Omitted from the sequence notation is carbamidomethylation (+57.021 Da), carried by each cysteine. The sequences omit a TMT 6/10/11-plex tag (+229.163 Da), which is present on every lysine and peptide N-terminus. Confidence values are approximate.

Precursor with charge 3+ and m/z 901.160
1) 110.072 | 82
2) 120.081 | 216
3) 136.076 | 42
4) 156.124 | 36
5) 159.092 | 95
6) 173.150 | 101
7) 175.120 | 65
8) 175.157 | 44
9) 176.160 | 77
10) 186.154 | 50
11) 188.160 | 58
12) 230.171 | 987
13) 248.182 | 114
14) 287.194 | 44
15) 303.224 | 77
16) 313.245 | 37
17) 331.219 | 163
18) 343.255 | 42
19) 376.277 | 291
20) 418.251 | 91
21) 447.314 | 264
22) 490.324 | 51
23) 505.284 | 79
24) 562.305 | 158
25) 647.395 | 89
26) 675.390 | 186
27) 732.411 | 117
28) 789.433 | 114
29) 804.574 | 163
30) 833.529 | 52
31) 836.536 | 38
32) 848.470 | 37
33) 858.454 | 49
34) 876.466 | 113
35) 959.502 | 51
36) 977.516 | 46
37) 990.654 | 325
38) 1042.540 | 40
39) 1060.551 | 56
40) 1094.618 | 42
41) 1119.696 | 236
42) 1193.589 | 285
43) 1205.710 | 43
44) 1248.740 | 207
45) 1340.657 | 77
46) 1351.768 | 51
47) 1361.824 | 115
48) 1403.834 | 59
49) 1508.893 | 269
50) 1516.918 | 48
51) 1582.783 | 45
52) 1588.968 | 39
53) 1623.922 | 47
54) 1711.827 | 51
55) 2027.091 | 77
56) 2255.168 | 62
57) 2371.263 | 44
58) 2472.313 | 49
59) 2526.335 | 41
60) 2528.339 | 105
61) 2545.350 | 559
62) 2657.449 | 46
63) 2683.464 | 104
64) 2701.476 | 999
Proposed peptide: TSSGLGGSTTDFLEEWKAK (prob. 99%)
PTMs: only the fixed ones
Share of listed intensity explained: 74%
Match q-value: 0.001
Protein: PRKC apoptosis WT1 regulator protein (PAWR, Q96IZ0)
Position in protein: 8-26
Taxon: Homo sapiens
Precursor neutral mass: 2700.458 Da
Order not shown by the fragments: none
Fragment assignments:
1) 110.072 | 82 "?"
2) 120.081 | 216 "imm F"
3) 136.076 | 42 "?"
4) 156.124 | 36 "?"
5) 159.092 | 95 "imm W"
6) 173.150 | 101 "?"
7) 175.120 | 65 "?"
8) 175.157 | 44 "?"
9) 176.160 | 77 "?"
10) 186.154 | 50 "?"
11) 188.160 | 58 "?"
12) 230.171 | 987 "tag ion"
13) 248.182 | 114 "?"
14) 287.194 | 44 "?"
15) 303.224 | 77 "a(1)"
16) 313.245 | 37 "?"
17) 331.219 | 163 "b(1)"
18) 343.255 | 42 "?"
19) 376.277 | 291 "y(1)"
20) 418.251 | 91 "b(2)"
21) 447.314 | 264 "y(2)"
22) 490.324 | 51 "?"
23) 505.284 | 79 "b(3)"
24) 562.305 | 158 "b(4)"
25) 647.395 | 89 "a(5)"
26) 675.390 | 186 "b(5)"
27) 732.411 | 117 "b(6)"
28) 789.433 | 114 "b(7)"
29) 804.574 | 163 "y(3)"
30) 833.529 | 52 "?"
31) 836.536 | 38 "?"
32) 848.470 | 37 "a(8)"
33) 858.454 | 49 "b(8)-H2O"
34) 876.466 | 113 "b(8)"
35) 959.502 | 51 "b(9)-H2O"
36) 977.516 | 46 "b(9)"
37) 990.654 | 325 "y(4)"
38) 1042.540 | 40 "?"
39) 1060.551 | 56 "b(10)-H2O"
40) 1094.618 | 42 "?"
41) 1119.696 | 236 "y(5)"
42) 1193.589 | 285 "b(11)"
43) 1205.710 | 43 "?"
44) 1248.740 | 207 "y(6)"
45) 1340.657 | 77 "b(12)"
46) 1351.768 | 51 "?"
47) 1361.824 | 115 "y(7)"
48) 1403.834 | 59 "?"
49) 1508.893 | 269 "y(8)"
50) 1516.918 | 48 "?"
51) 1582.783 | 45 "b(14)"
52) 1588.968 | 39 "?"
53) 1623.922 | 47 "y(9)"
54) 1711.827 | 51 "b(15)"
55) 2027.091 | 77 "y(14)"
56) 2255.168 | 62 "b(17)"
57) 2371.263 | 44 "y(18)"
58) 2472.313 | 49 "?"
59) 2526.335 | 41 "?"
60) 2528.339 | 105 "?"
61) 2545.350 | 559 "?"
62) 2657.449 | 46 "?"
63) 2683.464 | 104 "?"
64) 2701.476 | 999 "p"

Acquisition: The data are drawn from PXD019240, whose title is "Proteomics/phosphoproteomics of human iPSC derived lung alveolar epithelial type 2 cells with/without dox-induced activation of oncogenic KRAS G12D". The origin of the sample is Homo sapiens. Experimental condition: strain: iPSC line with NKX2-1 GFP and SFTPC tdTomato reporters; material: iPSC-derived alveolar epithelial type 2 cells; genotype: doxycycline-inducible KRAS G12D in AAVS1; extract: whole proteome; tmt mix: doxycycline vs vehicle. Proteolytic enzyme: trypsin. Which instrument? Q Exactive HF-X. Processing: isotope clusters collapsed and converted to charge 1; other peaks left as measured.